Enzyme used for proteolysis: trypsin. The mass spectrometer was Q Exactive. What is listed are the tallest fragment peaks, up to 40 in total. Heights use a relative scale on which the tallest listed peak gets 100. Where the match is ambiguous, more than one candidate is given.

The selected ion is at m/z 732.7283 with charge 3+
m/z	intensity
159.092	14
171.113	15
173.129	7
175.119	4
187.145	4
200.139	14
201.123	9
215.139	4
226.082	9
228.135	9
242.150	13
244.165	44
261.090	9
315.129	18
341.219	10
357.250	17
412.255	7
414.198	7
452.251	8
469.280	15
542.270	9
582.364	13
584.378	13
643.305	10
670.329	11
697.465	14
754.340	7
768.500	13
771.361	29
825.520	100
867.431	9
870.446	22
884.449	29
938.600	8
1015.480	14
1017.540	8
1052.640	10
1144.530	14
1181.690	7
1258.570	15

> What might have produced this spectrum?
LGASNAEQLMENIGAIQVLPK (secure)

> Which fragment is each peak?
b2+ = 171.113 | int NI-CO = 200.139 | int NI = 228.135 | b3+ = 242.150 | y2+ = 244.165 | int ME = 261.090 | int NAE = 315.129 | int IQV = 341.219 | y3+ = 357.250 | int AIQV = 412.255 | int ENIG = 414.198 | y5+ = 584.378 | b7+ = 643.305 | y6+ = 697.465 | b8-NH3+ = 754.340 | y7+ = 768.500 | b8+ = 771.361 | y8+ = 825.520 | b9-NH3+ = 867.431 | b9+ = 884.449 | y9+ = 938.600 | b10+ = 1015.480 | y10+ = 1052.640 | b11+ = 1144.530 | y11+ = 1181.690 | b12+ = 1258.570

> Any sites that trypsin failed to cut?
Zero.

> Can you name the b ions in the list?
b2, b3, b7, b8, b9, b10, b11 and b12.